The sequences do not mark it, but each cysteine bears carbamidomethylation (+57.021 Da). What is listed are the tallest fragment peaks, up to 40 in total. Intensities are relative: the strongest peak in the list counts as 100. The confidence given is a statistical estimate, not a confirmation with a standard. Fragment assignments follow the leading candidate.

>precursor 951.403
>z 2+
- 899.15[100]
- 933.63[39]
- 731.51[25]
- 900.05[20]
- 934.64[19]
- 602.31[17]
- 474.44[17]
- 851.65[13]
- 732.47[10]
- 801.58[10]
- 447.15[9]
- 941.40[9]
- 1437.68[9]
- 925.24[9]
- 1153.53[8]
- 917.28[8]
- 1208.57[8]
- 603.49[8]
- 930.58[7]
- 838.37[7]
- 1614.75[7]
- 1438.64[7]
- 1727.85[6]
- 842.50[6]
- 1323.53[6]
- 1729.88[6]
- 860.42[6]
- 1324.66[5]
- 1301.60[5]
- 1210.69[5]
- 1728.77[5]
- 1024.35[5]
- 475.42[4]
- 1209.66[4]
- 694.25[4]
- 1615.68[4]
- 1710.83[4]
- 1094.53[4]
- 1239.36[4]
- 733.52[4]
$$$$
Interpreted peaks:
y5: 731.51
y4: 602.31
y3: 474.44
y13 2+: 851.65
y5 isotope: 732.47
b4-H2O: 447.15
y11: 1437.68
b10-H2O: 1153.53
y9: 1208.57
y4 isotope: 603.49
y7-NH3: 930.58
b13: 1614.75
y11 isotope: 1438.64
b14: 1727.85
y10: 1323.53
y6: 860.42
y10 isotope: 1324.66
b14 isotope: 1728.77
b9-H2O: 1024.35
y3 isotope: 475.42
y9 isotope: 1209.66
b6: 694.25
b13 isotope: 1615.68
b14-NH3: 1710.83
y8: 1094.53
Likeliest peptide: (fo)-TATYNDNM(ox)SEEQWLR
Match confidence: tentative, 40%
Next best: T(fo)ATYNDNM(ox)SEEQWLR - doubtful, 35%; TAT(fo)YNDNM(ox)SEEQWLR - doubtful, 15%
Source protein: Transcription regulatory protein SNF2 (SNF2, P22082)
Taxon: Saccharomyces cerevisiae
Observed mass: 1900.791 Da

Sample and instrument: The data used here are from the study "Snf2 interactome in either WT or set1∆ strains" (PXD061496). Source species: Saccharomyces cerevisiae. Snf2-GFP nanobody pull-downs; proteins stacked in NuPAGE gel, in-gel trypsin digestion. Sample details: material: Snf2-GFP affinity purification; extract: GFP nanobody pull-down, in-gel trypsin digest. The proteins had been digested by trypsin. Data acquired on Orbitrap Fusion. Expect fragment mass errors of up to 0.5 m/z.